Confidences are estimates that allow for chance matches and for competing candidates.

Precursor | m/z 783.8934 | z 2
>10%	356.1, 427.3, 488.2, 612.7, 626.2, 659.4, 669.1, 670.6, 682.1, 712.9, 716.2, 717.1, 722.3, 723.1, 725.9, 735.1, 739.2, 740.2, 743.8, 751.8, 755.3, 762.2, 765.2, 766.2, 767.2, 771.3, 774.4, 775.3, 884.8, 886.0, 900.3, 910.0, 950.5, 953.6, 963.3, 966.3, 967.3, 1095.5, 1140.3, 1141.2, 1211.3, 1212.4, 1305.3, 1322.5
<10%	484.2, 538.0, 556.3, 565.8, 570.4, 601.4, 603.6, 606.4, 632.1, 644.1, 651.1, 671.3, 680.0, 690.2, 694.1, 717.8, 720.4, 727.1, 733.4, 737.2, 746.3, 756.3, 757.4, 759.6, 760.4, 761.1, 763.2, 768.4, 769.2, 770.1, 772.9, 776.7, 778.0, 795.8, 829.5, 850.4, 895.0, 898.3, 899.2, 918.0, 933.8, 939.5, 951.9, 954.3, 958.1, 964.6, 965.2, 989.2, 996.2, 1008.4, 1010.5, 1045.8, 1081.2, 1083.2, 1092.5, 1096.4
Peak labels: y(4) 488.2, y(5) +I 601.4, y(6) +D 716.2, y(7) +L 829.5, y(10) +GSS[Phospho] 1140.3, y(11) +A 1211.3, y(11)^2 606.4, b(3) +LLE 356.1, b(4) +A 427.3, b(5) +G 484.2, b(9) 966.3, y(8)-H3PO4 898.3, b(13)-H3PO4 or y(12)-H2O 1322.5, parent-H3PO4^2 735.1, parent-H2O^2 774.4, b(9) 13C 967.3, y(10) 13C 1141.2
Likeliest peptide: LLEAGSS[Phospho]LDIQNVK - tentative or LLEAGS[Phospho]SLDIQNVK - tentative
Protein match: Palmitoyltransferase ZDHHC13 (ZDHHC13, Q8IUH4)
Neutral mass: 1565.772 Da

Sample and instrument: Sample from Homo sapiens. Experimental condition: material: purified ZDHHC13 protein gel band. MS/MS acquired on Orbitrap Fusion. Low-resolution MS/MS; allow 0.5 m/z on fragment masses.